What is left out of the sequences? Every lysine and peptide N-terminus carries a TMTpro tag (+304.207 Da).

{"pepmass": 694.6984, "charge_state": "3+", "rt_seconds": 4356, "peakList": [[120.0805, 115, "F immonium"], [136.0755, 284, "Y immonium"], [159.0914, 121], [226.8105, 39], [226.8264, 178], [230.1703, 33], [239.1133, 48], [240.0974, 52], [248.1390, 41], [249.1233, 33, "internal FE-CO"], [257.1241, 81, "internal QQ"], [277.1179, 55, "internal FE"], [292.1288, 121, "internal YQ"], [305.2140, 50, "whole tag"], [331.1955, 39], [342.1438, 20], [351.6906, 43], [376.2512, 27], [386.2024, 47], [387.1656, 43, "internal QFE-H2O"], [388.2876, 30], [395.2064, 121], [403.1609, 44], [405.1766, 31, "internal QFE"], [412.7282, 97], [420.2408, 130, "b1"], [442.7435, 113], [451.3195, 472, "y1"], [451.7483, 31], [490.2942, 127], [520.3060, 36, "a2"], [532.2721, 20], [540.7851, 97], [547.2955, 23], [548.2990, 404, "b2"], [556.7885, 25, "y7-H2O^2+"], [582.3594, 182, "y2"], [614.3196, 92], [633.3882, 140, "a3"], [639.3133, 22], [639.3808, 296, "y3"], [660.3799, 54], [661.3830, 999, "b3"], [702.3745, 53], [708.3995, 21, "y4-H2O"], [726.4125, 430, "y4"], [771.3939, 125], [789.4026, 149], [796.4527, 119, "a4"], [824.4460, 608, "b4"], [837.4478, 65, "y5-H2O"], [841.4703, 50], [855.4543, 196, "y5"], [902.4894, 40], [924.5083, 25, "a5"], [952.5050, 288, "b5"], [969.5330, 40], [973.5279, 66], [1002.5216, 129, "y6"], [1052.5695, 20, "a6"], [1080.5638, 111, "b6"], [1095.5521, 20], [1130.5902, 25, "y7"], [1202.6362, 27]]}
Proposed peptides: {"DQLYQQFESGMK": "99%"}
Molecular formula: C80[13C]14H146N18[15N]4O28S; Precursor error: -0.7 ppm; Share of listed intensity explained: 72%; Cleavages seen: 11 of 11; Protein match: arsenite-transporting ATPase (Bd3762, Q6MH03); Residues: 311-322; Species: Bdellovibrio bacteriovorus; Observed mass: 2081.073 Da; Residues whose order the peaks leave open: none

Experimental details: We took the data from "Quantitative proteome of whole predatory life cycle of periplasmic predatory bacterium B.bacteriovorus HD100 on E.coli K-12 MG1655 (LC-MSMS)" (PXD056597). The material is from Bdellovibrio bacteriovorus HD100. Recorded for this sample: strain: HD100 and K-12 MG1655; material: cell pellet; genotype: wild type; medium: Ca/HEPES buffer. Digested with trypsin. Run on Orbitrap Fusion Lumos.